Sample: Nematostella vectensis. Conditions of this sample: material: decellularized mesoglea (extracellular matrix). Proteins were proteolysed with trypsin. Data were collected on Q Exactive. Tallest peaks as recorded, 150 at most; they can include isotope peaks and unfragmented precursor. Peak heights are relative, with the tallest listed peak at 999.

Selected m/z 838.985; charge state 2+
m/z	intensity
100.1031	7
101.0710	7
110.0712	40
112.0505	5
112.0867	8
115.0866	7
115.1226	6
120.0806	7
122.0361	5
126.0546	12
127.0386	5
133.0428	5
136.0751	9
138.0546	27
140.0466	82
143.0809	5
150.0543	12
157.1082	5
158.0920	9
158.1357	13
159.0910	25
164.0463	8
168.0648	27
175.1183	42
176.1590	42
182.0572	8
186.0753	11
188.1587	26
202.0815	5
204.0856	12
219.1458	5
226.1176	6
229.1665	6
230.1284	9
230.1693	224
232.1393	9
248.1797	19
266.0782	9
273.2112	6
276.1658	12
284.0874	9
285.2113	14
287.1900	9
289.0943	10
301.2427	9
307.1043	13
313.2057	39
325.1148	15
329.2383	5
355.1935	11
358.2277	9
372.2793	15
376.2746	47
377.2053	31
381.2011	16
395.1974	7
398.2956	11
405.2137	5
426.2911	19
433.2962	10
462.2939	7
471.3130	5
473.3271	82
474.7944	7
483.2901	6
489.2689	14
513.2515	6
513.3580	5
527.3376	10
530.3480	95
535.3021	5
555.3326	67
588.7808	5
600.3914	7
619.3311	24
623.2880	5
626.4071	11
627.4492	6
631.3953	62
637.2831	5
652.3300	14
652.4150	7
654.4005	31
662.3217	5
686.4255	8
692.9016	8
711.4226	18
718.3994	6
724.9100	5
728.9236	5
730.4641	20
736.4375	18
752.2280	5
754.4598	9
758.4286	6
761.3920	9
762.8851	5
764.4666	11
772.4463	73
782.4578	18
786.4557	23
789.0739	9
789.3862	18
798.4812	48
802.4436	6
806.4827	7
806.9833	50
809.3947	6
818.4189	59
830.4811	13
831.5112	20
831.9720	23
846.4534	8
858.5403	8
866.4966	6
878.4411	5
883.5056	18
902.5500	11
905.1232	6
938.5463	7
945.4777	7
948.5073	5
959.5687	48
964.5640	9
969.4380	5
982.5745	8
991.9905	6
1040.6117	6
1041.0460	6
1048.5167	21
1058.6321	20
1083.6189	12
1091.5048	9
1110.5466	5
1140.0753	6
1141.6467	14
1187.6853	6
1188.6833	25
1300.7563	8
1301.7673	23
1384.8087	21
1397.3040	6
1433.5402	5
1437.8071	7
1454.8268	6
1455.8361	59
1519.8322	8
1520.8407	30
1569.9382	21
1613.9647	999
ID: (tmt)-M(ox)LEVGATVTGPK(tmt) (confidence 99%)
PTMs: a TMT 6/10/11-plex tag on the N-terminus, oxidation on M1 and a TMT 6/10/11-plex tag on K12 | Formula: C68[13C]8H131N15[15N]2O22S | Calculated monoisotopic mass: 1675.9584 Da | Share of listed intensity explained: 27% | Residues whose order the peaks leave open: none
Matched peaks: 376.2746 [y1], 473.3271 [y2], 530.3480 [y3], 631.3953 [y4], 730.4641 [y5], 831.5112 [y6], 902.5500 [y7], 959.5687 [y8], 1058.6321 [y9], 1187.6853 [y10], 1300.7563 [y11], 377.2053 [b1], 619.3311 [b3], 718.3994 [b4], 846.4534 [b6], 426.2911 [b2-CH4SO], 555.3326 [b3-CH4SO], 654.4005 [b4-CH4SO], 711.4226 [b5-CH4SO], 782.4578 [b6-CH4SO], 883.5056 [b7-CH4SO], 982.5745 [b8-CH4SO], 1083.6189 [b9-CH4SO], 462.2939 [a2], 806.9833 [precursor-CH4SO++], 230.1693 [tag ion]